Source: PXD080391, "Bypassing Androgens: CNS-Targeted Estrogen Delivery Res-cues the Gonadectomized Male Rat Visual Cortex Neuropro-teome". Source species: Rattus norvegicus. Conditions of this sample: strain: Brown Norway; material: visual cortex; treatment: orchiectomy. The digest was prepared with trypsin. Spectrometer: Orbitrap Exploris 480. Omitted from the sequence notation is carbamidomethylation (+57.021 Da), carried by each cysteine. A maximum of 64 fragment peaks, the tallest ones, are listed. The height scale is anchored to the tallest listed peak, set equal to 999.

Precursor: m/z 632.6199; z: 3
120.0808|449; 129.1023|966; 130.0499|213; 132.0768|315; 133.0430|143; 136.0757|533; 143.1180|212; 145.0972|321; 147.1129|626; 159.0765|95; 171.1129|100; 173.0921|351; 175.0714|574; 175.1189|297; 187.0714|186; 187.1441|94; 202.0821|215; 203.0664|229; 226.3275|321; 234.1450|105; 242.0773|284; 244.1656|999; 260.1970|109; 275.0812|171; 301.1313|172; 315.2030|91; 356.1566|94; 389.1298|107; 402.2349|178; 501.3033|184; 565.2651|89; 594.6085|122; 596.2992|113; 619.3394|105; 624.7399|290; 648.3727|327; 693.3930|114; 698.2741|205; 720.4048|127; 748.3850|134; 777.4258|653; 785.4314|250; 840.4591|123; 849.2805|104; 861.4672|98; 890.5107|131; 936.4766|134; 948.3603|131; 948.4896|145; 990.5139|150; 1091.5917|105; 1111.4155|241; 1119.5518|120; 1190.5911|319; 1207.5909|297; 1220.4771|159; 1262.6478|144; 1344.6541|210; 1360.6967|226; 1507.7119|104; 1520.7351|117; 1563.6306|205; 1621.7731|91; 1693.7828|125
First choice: NCTCGLAEELEKEQSK, probability 99%
Modified residues: only the fixed ones | Formula: C75H126N22O31S2 | Calculated monoisotopic mass: 1894.8401 Da | Share of listed intensity explained: 26% | Organism: Rattus norvegicus
Identified fragments: 129.1023 y1-H2O, 147.1129 y1, 173.0921 y3-NH3++, 1190.5911 y10, 1360.6967 y12, 275.0812 b2, 990.5139 y8, 133.0430 immonium C(cam), 748.3850 y6, 594.6085 y15+++, 1119.5518 y9, 1520.7351 y13, 619.3394 y5, 234.1450 y2, 861.4672 y7, 1621.7731 y14